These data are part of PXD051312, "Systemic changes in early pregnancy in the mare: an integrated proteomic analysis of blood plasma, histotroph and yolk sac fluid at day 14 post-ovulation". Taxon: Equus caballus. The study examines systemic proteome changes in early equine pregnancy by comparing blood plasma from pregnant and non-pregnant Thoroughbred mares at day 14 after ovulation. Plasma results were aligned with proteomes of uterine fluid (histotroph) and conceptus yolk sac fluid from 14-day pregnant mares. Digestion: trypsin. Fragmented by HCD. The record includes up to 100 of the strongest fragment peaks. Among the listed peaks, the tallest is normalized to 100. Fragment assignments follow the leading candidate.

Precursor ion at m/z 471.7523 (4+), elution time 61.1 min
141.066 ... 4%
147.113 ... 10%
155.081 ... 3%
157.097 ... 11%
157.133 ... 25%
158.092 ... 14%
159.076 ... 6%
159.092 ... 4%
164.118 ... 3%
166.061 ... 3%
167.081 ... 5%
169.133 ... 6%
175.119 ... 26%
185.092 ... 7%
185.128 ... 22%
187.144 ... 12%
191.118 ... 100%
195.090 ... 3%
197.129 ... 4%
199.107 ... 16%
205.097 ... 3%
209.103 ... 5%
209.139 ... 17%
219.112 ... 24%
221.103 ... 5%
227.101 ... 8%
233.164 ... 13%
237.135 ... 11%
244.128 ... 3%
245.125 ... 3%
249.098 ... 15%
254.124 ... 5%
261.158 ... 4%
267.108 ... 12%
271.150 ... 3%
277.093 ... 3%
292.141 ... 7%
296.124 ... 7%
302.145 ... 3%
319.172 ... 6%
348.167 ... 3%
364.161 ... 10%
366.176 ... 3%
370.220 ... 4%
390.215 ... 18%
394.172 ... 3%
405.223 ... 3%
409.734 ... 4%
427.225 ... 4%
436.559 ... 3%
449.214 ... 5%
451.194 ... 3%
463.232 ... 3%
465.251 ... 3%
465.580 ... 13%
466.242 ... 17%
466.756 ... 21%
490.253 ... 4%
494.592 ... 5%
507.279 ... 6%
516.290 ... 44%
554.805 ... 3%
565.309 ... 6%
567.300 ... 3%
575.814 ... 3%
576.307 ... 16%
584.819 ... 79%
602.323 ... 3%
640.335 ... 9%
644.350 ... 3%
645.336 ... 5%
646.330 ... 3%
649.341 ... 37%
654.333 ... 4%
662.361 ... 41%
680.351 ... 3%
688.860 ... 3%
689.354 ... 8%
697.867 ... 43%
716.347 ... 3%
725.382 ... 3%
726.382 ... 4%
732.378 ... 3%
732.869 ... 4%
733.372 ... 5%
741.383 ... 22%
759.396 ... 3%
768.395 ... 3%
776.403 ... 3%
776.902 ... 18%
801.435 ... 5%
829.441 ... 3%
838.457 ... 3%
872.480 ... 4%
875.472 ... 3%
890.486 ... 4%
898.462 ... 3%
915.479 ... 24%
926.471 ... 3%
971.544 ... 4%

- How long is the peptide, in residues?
  17 amino acid residues.

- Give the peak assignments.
  y1 +R 175.12 | y3 +GS 319.17 | y4 +F 466.24 | y5 +V 565.31 | y6 +P 662.36 | y7²⁺ +R 409.73 | y8²⁺ +N 466.76 | y9²⁺ +V 516.29 | y10²⁺ +H 584.82 | y10³⁺ 390.22 | y11²⁺ +E 649.34 | y12²⁺ +P 697.87 | y12³⁺ 465.58 | y13²⁺ +S 741.38 | y13³⁺ 494.59 | y14²⁺ +A 776.90 | b2 +AF 219.11 | y1-NH3 158.09 | y2-NH3 245.13 | y3-NH3 302.15 | y4-NH3 449.21 | y6-H2O 644.35 | y6-NH3 645.34 | y7-NH3 801.44 | y8-NH3 915.48 | y9-H2O²⁺ 507.28 | y10-H2O²⁺ 575.81 | y10-NH3²⁺ 576.31 | y11-H2O²⁺ 640.34 | y12-H2O²⁺ 688.86 | y12-NH3²⁺ 689.35 | y13-H2O²⁺ 732.38 | y13-NH3²⁺ 732.87 | y14-NH3²⁺ 768.40 | y16-NH3²⁺ 898.46 | a2 191.12 | int(AS-H2O) 141.07 | int(SP-CO) 157.10 | int(LA-CO) 157.13 | int(AS) 159.08 | int(SP-H2O) 167.08 | int(PV-CO) 169.13 | int(SP) 185.09 | int(LA) 185.13 | int(PV) 197.13 | int(PE-CO) 199.11 | int(FG) 205.10 | int(HV-CO) 209.14 | int(PE) 227.10 | int(FL-CO) 233.16 | int(HV) 237.14 | int(EH-H2O) 249.10 | int(FL) 261.16 | int(EH) 267.11 | int(NR) 271.15 | int(EHV-H2O) 348.17 | int(PEH) 364.16 | int(EHV) 366.18 | int(VNR) 370.22 | int(SPEH) 451.19 | int(PEHV) 463.23 | int(PEHVNR) 733.37

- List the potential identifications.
  #1 AFLASPEHVNRPVFGSR: 0.99